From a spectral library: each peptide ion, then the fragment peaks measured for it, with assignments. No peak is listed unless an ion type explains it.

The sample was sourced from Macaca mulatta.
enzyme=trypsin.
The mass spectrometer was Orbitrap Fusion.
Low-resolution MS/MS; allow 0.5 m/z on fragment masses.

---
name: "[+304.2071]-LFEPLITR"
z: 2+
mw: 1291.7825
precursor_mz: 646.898
moz: [259.1, 389.2, 390.3, 418.3, 419.5, 502.3, 565.4, 566.3, 582.4, 599.4, 600.5, 637.9, 694.5, 695.4, 728.4, 875.6, 904.6, 905.5, 1017.7, 1018.7, 1118.7, 1119.6]
I: [27, 31, 66, 259, 27, 24, 125, 36, 28, 999, 129, 152, 938, 114, 72, 422, 175, 47, 138, 39, 132, 33]
label: ["y2-NH3", "y3", "a1", "b1", "b1+i", "y4", "b2", "b2+i", "y5-NH3", "y5", "y5+i", "precursor-H2O^2", "b3", "b3+i", "y6", "y7", "b5", "b5+i", "b6", "b6+i", "b7", "b7+i"]
Match probability: 99%

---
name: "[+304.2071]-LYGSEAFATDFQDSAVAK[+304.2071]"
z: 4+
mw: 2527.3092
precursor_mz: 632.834
moz: [451.3, 452.3, 522.4, 523.4, 572.3, 621.5, 622.4, 622.9, 642.9, 693.4, 728.9, 753.9, 802.5, 854.5, 925.5, 926.5, 954.5]
I: [604, 128, 999, 233, 494, 149, 76, 171, 46, 524, 146, 37, 102, 50, 130, 60, 118]
label: ["y1", "y1+i", "y2", "y2+i", "b8^2", "y3", "y3+i", "b9^2", "y9^2", "y10^2", "y11^2", "b11^2", "y12^2", "b5", "b6", "b6+i", "b15^2"]
Match probability: 99%

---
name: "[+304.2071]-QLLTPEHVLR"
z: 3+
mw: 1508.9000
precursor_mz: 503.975
moz: [375.7, 380.8, 426.2, 433.3, 498.0, 524.3, 546.4, 547.4, 659.5, 660.4, 750.5, 751.5, 760.5, 761.5, 851.5, 852.5]
I: [705, 466, 222, 117, 873, 114, 629, 101, 482, 87, 999, 411, 421, 182, 390, 181]
label: ["y6^2", "b4^2", "y7^2", "b1", "precursor-H2O^3", "y4", "b2", "b2+i", "b3", "b3+i", "y6", "y6+i", "b4", "b4+i", "y7", "y7+i"]
Match probability: 99%

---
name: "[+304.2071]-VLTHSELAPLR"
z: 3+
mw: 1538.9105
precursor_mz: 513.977
moz: [378.3, 385.3, 404.4, 421.8, 456.4, 457.2, 461.8, 477.3, 486.3, 508.3, 517.4, 542.8, 569.4, 570.4, 578.4, 600.5, 618.4, 619.4, 698.4, 699.5, 785.5, 786.5]
I: [173, 112, 45, 200, 194, 50, 107, 158, 256, 999, 45, 199, 272, 79, 168, 84, 270, 73, 210, 75, 369, 218]
label: ["b4^2", "y3", "b1", "b5^2", "y4", "y4+i", "y8^2", "b6-H2O^2", "b6^2", "precursor-H2O^3", "b2", "b7^2", "y5", "y5+i", "b8^2", "b3-H2O", "b3", "b3+i", "y6", "y6+i", "y7", "y7+i"]
Match probability: 99%

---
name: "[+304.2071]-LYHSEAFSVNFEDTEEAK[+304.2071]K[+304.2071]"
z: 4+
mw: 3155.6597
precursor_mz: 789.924
moz: [451.4, 467.8, 503.4, 576.9, 581.4, 607.0, 620.3, 718.4, 727.0, 800.5, 853.1, 864.9, 910.1, 959.6, 1003.1, 1005.6, 1076.6]
I: [223, 312, 675, 545, 147, 164, 439, 398, 298, 166, 418, 136, 999, 633, 467, 210, 237]
label: ["y1", "b5^2", "b6^2", "b7^2", "b2", "y5^2 or y10^3", "b8^2", "b3 or y13^3", "b10^2", "b11^2", "y9^2", "b12^2", "y10^2", "y11^2", "y12^2", "b6", "y13^2"]
Match probability: 99%

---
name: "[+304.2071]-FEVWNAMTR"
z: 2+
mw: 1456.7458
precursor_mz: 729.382
moz: [259.2, 424.2, 452.3, 478.3, 553.4, 575.3, 581.4, 582.3, 592.3, 680.4, 681.5, 720.4, 778.4, 779.5, 866.5, 877.5, 878.5, 980.6, 1006.6, 1007.6, 1051.7, 1052.7, 1182.7, 1283.7]
I: [77, 122, 437, 86, 104, 77, 975, 100, 132, 999, 141, 228, 644, 76, 339, 902, 211, 280, 899, 312, 402, 84, 328, 345]
label: ["y2-NH3", "a1", "b1", "y4", "a2", "y5-NH3", "b2", "b2+i", "y5", "b3", "b3+i", "precursor-H2O^2", "y6", "y6+i", "b4", "y7", "y7+i", "b5", "y8", "y8+i", "b6", "b6+i", "b7", "b8"]
Match probability: 99%